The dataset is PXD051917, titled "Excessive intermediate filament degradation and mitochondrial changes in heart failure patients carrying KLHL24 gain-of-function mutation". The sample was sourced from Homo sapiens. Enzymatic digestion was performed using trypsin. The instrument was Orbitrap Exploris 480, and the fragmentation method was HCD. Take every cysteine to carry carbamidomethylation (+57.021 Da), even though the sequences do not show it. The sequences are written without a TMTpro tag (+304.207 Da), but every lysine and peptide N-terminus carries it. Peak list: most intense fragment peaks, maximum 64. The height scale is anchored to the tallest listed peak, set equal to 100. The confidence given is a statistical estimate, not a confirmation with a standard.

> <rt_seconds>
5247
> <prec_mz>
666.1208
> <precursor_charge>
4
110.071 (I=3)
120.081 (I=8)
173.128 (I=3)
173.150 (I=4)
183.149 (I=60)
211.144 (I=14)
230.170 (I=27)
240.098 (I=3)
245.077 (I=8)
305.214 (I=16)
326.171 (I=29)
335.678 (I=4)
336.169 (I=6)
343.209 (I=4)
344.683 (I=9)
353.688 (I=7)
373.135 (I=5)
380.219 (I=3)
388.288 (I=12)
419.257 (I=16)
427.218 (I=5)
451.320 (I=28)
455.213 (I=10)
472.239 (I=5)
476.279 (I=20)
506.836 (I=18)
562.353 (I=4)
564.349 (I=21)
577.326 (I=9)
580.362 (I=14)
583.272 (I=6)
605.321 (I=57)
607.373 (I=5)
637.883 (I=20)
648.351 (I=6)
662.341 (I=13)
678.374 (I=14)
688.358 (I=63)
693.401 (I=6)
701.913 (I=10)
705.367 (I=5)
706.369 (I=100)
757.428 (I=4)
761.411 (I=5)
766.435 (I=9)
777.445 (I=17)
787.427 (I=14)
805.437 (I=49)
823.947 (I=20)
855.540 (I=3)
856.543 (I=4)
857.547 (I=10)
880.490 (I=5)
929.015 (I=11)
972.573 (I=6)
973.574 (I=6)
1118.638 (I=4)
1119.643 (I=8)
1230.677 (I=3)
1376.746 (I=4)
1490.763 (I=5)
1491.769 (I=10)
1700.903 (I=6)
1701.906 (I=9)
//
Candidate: NGETVPIDEQFDKEK 99%
Calculated monoisotopic mass: 2660.4479 Da | Error: +2.3 ppm | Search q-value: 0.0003 | Source protein: Kinesin-1 heavy chain (KIF5B, P33176) | Organism: Homo sapiens | Neutral mass: 2660.454 Da
Assigned peaks: 120.081 Imm-F | 183.149 int PI-CO | 211.144 int PI | 245.077 int DE | 305.214 tag ion | 326.171 int PID | 373.135 int DEQ | 419.257 b1 | 427.218 int ETVP | 451.320 y1 | 455.213 int PIDE | 476.279 b2 | 506.836 y3 2+ | 562.353 y2-H2O | 564.349 y4 2+ | 577.326 a3 | 580.362 y2 | 583.272 int PIDEQ | 605.321 b3 | 637.883 y5 2+ | 678.374 a4 | 688.358 b4-H2O | 693.401 y6-NH3 2+ | 701.913 y6 2+ | 706.369 b4 | 757.428 y7-H2O 2+ | 766.435 y7 2+ | 777.445 a5 | 787.427 b5-H2O | 805.437 b5 | 823.947 y8 2+ | 880.490 y9 2+ | 929.015 y10 2+